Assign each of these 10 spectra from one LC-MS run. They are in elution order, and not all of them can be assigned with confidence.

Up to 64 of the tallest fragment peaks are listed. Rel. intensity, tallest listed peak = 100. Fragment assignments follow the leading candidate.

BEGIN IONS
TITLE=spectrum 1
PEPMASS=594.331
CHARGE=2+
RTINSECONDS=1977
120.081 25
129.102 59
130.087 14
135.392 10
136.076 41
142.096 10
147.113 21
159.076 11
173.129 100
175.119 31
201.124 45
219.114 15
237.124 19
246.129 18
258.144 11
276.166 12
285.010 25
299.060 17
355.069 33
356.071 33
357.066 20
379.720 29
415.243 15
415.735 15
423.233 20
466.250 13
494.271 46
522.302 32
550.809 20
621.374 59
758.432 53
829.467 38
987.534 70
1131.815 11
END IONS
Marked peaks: 276.166 (y2), 423.233 (y3), 522.302 (y4), 621.374 (y5), 758.432 (y6), 379.720 (y6^2), 829.467 (y7), 415.243 (y7^2), 987.534 (y9), 494.271 (y9^2), 550.809 (y10^2), 201.124 (b2), 258.144 (b3), 173.129 (a2), 159.076 (int. GT), 120.081 (Imm-F)
First choice: SLGTAHVVFSR[Methyl] 55%

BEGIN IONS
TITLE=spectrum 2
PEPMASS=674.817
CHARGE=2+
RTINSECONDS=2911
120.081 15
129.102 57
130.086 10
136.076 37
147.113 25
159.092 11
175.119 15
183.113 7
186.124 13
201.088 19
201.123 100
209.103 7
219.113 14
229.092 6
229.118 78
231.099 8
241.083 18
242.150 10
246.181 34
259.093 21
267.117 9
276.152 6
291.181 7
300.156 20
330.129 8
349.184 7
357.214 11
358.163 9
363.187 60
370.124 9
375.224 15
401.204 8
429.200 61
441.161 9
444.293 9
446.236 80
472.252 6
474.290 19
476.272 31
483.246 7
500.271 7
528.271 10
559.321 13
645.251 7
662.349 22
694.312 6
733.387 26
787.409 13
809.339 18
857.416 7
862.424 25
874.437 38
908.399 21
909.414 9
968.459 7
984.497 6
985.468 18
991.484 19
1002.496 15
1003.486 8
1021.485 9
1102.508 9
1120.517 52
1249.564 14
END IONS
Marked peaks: -
First choice: not identified

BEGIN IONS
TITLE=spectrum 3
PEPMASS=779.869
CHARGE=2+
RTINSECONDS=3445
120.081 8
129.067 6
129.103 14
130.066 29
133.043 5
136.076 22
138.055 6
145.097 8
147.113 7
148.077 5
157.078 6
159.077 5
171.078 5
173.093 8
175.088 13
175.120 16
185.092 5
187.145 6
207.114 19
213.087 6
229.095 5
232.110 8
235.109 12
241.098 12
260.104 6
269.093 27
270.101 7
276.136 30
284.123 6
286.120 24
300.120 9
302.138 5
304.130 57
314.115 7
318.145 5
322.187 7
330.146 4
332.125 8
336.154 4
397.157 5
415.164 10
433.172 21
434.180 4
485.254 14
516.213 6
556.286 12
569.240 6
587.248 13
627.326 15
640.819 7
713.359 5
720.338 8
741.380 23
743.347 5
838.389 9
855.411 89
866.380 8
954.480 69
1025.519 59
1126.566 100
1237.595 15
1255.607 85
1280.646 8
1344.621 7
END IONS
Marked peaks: 175.120 (y1), 322.187 (y2), 485.254 (y3), 556.286 (y4), 627.326 (y5), 855.411 (y7), 954.480 (y8), 1025.519 (y9), 1126.566 (y10), 1255.607 (y11), 304.130 (b2), 433.172 (b3), 838.389 (y7-NH3), 1237.595 (y11-H2O), 720.338 (y12-H2O^2), 286.120 (b2-H2O), 415.164 (b3-H2O), 516.213 (b4-H2O), 587.248 (b5-H2O), 276.136 (a2), 145.097 (int. TA-CO), 173.093 (int. TA), 207.114 (int. AY-CO), 229.095 (int. NN), 235.109 (int. AY), 284.123 (int. ETA-H2O), 302.138 (int. ETA), 314.115 (int. W[Oxidation]E-H2O), 332.125 (int. W[Oxidation]E), 120.081 (Imm-F), 136.076 (Imm-Y)
First choice: TW[Oxidation]ETAVNNAAYFR 75%

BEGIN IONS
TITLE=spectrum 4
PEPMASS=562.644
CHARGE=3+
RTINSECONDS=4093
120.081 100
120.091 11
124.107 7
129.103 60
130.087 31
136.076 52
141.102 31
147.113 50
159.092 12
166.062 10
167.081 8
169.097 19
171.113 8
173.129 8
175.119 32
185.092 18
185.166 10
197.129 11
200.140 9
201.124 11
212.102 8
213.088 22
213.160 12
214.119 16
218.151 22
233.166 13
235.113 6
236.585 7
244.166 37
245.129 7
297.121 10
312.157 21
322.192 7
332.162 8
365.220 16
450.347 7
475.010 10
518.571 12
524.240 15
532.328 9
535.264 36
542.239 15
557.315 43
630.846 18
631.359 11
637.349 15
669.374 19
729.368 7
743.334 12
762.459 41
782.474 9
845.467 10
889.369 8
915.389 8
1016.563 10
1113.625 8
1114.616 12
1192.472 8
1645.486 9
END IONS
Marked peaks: 175.119 (y1), 532.328 (y4), 669.374 (y5), 782.474 (y6), 1113.625 (y9), 557.315 (y9^2), 630.846 (y10^2), 213.088 (b2), 312.157 (b3), 1016.563 (b9), 185.092 (a2), 332.162 (int. FPS), 120.081 (Imm-F)
First choice: DPVLFPSFIHTQKR via the M+1 peak 99%
Molecular formula: C79H121N21O20

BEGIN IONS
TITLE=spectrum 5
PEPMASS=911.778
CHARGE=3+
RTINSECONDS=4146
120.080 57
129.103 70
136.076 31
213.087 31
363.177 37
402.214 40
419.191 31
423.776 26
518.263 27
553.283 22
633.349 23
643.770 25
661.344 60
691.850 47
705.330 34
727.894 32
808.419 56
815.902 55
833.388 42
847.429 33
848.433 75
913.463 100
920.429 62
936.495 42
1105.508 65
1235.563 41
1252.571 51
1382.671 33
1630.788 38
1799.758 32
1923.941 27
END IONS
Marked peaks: 705.330 (y6), 833.388 (y8), 920.429 (y9), 1105.508 (y11), 1252.571 (y12), 363.177 (b4), 661.344 (b7), 808.419 (b8), 936.495 (b9), 1382.671 (b13), 691.850 (b13^2), 129.103 (y1-H2O), 402.214 (y3-H2O), 1235.563 (y12-NH3), 633.349 (a7), 213.087 (int. PD), 120.080 (Imm-F)
First choice: AGPHGQLFKPDSFVFGQSGAGNNW[Oxidation]AK 35%

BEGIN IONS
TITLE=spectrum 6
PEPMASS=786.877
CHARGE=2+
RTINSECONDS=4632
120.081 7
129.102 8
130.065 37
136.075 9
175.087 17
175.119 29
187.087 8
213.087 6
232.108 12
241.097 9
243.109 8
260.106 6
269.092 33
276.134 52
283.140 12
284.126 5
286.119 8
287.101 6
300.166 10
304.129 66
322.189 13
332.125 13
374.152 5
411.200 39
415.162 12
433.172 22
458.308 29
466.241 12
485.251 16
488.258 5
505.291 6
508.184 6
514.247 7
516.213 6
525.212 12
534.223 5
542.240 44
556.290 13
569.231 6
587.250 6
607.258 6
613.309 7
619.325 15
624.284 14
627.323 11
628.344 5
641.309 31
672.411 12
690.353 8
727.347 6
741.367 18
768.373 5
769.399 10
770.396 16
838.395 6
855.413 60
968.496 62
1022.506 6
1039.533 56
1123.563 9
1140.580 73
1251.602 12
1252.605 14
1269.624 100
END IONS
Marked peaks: 175.119 (y1), 322.189 (y2), 485.251 (y3), 556.290 (y4), 627.323 (y5), 741.367 (y6), 855.413 (y7), 968.496 (y8), 1039.533 (y9), 1140.580 (y10), 1269.624 (y11), 304.129 (b2), 433.172 (b3), 534.223 (b4), 1022.506 (y9-NH3), 1123.563 (y10-NH3), 1251.602 (y11-H2O), 1252.605 (y11-NH3), 727.347 (y12-H2O^2), 286.119 (b2-H2O), 415.162 (b3-H2O), 516.213 (b4-H2O), 587.250 (b5-H2O), 276.134 (a2), 332.125 (int. W[Oxidation]E), 120.081 (Imm-F), 136.075 (Imm-Y)
First choice: TW[Oxidation]ETAINNAAYFR 75%

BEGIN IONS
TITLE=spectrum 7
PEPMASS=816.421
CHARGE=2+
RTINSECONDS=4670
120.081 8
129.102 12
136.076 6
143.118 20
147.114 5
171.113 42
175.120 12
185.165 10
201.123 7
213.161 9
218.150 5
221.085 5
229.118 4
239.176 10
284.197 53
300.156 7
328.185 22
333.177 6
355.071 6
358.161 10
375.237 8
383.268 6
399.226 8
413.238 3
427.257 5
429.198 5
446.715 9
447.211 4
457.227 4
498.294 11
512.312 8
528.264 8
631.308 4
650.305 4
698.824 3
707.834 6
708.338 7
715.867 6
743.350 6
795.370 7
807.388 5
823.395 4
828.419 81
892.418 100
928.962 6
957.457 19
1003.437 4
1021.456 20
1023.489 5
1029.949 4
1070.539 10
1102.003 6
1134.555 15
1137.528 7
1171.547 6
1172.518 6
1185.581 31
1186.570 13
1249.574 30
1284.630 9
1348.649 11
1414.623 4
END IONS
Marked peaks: 175.120 (y1), 708.338 (y6), 795.370 (y7), 892.418 (y8), 446.715 (y8^2), 1021.456 (y9), 1134.555 (y10), 1249.574 (y11), 1348.649 (y12), 171.113 (b2), 284.197 (b3), 383.268 (b4), 498.294 (b5), 143.118 (a2), 185.165 (int. VL-CO), 201.123 (int. DL-CO), 213.161 (int. VL), 229.118 (int. DL), 328.185 (int. LVD), 358.161 (int. DLE), 427.257 (int. VLVD), 457.227 (int. VDLE)
First choice: AVLVDLEPSTMDSVR 75%

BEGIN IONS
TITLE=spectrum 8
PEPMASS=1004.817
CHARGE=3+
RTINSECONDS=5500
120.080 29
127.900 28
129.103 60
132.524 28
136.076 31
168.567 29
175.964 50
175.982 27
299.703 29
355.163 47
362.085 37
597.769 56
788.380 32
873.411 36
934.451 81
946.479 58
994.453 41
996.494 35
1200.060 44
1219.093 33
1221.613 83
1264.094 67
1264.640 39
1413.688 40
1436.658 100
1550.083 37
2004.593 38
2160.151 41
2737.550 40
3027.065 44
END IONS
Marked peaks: 1221.613 (y11), 994.453 (b8), 597.769 (b10^2), 1436.658 (b12), 129.103 (y1-H2O), 355.163 (int. PEQ), 120.080 (Imm-F)
First choice: NQNQC[Carbamidomethyl]HVLAELEPEQPATAIC[Carbamidomethyl]NFVTK via the M+1 peak 60%

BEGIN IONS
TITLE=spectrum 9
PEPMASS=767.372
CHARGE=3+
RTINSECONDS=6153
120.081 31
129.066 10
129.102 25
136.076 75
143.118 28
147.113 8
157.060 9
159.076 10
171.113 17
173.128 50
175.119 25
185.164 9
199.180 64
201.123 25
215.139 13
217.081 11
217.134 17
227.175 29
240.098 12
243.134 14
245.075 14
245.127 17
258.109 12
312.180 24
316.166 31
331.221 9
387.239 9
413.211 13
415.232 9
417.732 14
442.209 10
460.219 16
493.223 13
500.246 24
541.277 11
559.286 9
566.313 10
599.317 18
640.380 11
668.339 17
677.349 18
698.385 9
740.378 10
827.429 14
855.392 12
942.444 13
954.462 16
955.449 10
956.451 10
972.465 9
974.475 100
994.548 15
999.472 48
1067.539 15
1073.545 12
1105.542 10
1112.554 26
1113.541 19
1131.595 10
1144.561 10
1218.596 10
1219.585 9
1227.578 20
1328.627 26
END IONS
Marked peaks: -
First choice: no reliable match

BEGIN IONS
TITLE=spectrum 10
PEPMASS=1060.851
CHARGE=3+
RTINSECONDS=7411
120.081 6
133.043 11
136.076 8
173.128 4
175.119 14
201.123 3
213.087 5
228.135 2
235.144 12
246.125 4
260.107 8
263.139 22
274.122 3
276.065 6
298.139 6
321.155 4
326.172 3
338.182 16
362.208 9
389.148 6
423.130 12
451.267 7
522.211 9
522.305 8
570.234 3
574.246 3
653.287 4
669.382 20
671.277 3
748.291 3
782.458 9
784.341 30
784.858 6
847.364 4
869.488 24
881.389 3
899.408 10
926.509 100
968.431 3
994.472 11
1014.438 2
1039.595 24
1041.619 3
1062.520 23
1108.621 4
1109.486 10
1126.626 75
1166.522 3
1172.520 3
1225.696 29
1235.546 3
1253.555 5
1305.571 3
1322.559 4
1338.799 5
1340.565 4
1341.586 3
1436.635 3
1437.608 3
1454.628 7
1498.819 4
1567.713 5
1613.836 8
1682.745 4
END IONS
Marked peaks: -
First choice: no peptide assigned

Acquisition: The enzyme used for digestion was trypsin. What were the spectra measured on? Q Exactive HF.